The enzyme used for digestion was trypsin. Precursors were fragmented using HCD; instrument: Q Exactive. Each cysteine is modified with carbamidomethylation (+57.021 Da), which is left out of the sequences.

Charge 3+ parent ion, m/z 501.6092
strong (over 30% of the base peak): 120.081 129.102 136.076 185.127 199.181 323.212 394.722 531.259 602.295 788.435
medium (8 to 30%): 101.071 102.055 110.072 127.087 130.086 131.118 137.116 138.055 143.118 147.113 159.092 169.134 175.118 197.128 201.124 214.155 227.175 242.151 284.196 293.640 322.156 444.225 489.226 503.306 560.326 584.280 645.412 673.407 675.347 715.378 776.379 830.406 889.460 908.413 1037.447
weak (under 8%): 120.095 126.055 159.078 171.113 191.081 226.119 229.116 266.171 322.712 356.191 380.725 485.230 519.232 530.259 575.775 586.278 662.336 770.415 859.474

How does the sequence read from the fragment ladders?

The precursor sits at m/z 501.6092 with charge 3+, so the neutral mass is 1501.806 Da.

The y ions, taken from the C-terminus, build up from water plus a proton (19.018):
y1 185.127: +166.109 = R(+10.01)
y2 284.196: +99.069 = V
y3 444.225: +160.029 = C(+57.02)
y4 531.259: +87.034 = S
y5 602.295: +71.036 = A
y6 715.378: +113.083 = L/I
y7 830.406: +115.028 = D
Interval from the last y ion to the full peptide (MH+): 672.41 = a gap (residues unknown)

b ladder (N-terminus first), start = proton (1.007):
b 503.306: +502.299 = a gap (residues unknown)
b 560.326: +57.020 = G
b 673.407: +113.081 = L/I
b 788.435: +115.028 = D

Sequence with mass gaps: <502.299>GLDLASCVR(+10). Mass does not tell L from I, so L stands for either.

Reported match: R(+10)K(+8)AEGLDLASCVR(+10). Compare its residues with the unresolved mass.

502.299: R(+10)K(+8)AE, 502.298 by calculation
Calculated mass 1501.803 Da; observed 1501.806 Da.

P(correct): 0.99
Ions assigned: 102.055 -> imm(E), 185.127 -> y1, 284.196 -> y2, 394.722 -> b7^2, 444.225 -> y3, 503.306 -> b4, 531.259 -> y4, 560.326 -> b5, 584.280 -> y5-H2O, 602.295 -> y5, 645.412 -> a6, 673.407 -> b6, 715.378 -> y6, 788.435 -> b7, 830.406 -> y7